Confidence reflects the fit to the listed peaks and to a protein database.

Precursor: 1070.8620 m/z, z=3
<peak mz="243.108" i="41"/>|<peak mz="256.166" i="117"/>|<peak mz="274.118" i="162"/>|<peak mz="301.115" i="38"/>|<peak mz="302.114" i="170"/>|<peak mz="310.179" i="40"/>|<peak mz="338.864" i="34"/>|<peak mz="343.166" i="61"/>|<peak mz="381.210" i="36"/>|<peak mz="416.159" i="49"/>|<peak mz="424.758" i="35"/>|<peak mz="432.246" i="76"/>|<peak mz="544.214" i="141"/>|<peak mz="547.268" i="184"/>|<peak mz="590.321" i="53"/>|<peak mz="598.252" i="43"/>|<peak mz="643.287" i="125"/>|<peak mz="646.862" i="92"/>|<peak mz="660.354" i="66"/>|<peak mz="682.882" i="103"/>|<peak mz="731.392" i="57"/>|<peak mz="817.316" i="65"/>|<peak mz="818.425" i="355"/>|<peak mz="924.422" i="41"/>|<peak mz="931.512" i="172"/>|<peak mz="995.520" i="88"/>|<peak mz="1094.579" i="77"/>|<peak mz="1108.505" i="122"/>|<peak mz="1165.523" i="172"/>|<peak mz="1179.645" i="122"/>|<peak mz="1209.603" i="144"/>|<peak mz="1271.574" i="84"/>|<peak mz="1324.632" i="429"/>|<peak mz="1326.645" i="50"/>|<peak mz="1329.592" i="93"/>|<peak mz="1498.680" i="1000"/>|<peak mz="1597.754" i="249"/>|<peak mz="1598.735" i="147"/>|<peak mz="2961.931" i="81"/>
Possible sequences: {"ALAIDPQNATALLAIGD[Carbamidomethyl]AYYGANNQNEAYK": "less likely, 20%", "ALAIDPQNATALLAIGDAYYGANNQNE[Carbamidomethyl]AYK": "less likely, 15%"}
Precursor neutral mass: 3209.564 Da
Fragment ions (best match): b3 at 256.166 | y2 at 310.179 | y3 at 381.210 | y16++ at 924.422 | b10 at 995.520 | y10 at 1108.505 | b12 at 1179.645 | y11 at 1271.574

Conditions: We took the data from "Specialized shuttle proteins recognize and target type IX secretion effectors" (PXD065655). Taxonomy: Flavobacterium johnsoniae. Sample details: strain: CJ1827 (streptomycin-resistant derivative of ATCC 17061); material: cell lysate; medium: Casitone Yeast Extract (CYE); extract: anti-GFP co-immunoprecipitation after DSSO cross-linking. Enzymatic digestion was performed using trypsin. Measured on Q Exactive Plus. Fragment peaks have been charge-reduced to 1+ wherever their charge could be determined.